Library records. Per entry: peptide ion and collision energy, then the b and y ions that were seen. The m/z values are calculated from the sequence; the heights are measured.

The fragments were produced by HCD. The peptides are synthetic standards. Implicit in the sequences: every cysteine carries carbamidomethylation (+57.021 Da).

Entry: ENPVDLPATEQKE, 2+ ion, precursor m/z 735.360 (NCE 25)
148.060 5 y(1)
244.093 136 b(2)
276.155 57 y(2)
341.146 31 b(3)
401.701 3 y(7)^2
404.214 43 y(3)
440.214 52 b(4)
458.243 2 y(8)^2
533.257 35 y(4)
555.241 53 b(5)
613.817 999 y(11)^2
634.304 63 y(5)
661.833 2 b(12)^2
668.325 116 b(6)
670.838 27 y(12)^2
705.341 24 y(6)
802.394 668 y(7)
836.415 6 b(8)
915.478 154 y(8)
937.463 8 b(9)
1030.505 264 y(9)
1066.505 7 b(10)
1129.573 40 y(10)
1194.564 9 b(11)
1226.626 189 y(11)

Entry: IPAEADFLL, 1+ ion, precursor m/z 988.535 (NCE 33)
132.102 66 y(1)
211.144 390 b(2)
245.186 86 y(2)
282.181 260 b(3)
411.224 541 b(4)
482.261 225 b(5)
597.288 999 b(6)
744.356 652 b(7)
857.440 94 b(8)
875.451 270 y(8)

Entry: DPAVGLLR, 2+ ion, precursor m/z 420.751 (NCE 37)
175.119 516 y(1)
213.087 486 b(2)
284.124 470 b(3)
288.203 79 y(2)
363.237 15 y(7)^2
383.193 12 b(4)
401.287 69 y(3)
458.309 999 y(4)
557.377 629 y(5)
628.414 658 y(6)
725.467 27 y(7)

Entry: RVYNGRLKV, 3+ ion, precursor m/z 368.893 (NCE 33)
118.086 359 y(1)
246.181 87 y(2)
256.177 603 b(2)
373.706 999 b(6)^2
419.240 379 b(3)
430.248 336 b(7)^2
494.296 655 b(8)^2
533.283 108 b(4)
572.388 170 y(5)
590.305 148 b(5)
686.431 88 y(6)
849.494 129 y(7)

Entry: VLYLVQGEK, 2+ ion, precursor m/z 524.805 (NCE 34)
147.113 48 y(1)
213.160 392 b(2)
276.155 23 y(2)
333.177 225 y(3)
337.198 2 y(6)^2
376.223 129 b(3)
418.729 18 y(7)^2
461.235 249 y(4)
489.307 20 b(4)
560.304 447 y(5)
673.388 397 y(6)
836.451 999 y(7)
949.535 154 y(8)

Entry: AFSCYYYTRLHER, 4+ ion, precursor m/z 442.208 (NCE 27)
175.119 68 y(1)
219.113 86 b(2)
304.162 10 y(2)
379.865 32 y(8)^3
406.230 159 y(6)^2
434.219 13 y(9)^3
441.220 11 y(3)
466.175 12 b(4)
487.563 92 y(10)^3
487.762 634 y(7)^2
516.573 93 y(11)^3
554.305 14 y(4)
565.596 16 y(12)^3
569.294 618 y(8)^2
650.825 999 y(9)^2
730.841 245 y(10)^2
731.832 17 b(11)^2
774.357 150 y(11)^2

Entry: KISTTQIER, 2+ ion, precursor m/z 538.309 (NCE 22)
175.119 120 y(1)
242.186 297 b(2)
304.162 26 y(2)
329.218 43 b(3)
417.246 31 y(3)
430.266 30 b(4)
474.261 46 y(8)^2
531.314 25 b(5)
545.304 50 y(4)
646.352 68 y(5)
747.400 85 y(6)
772.456 16 b(7)
834.432 999 y(7)
901.499 65 b(8)
947.516 555 y(8)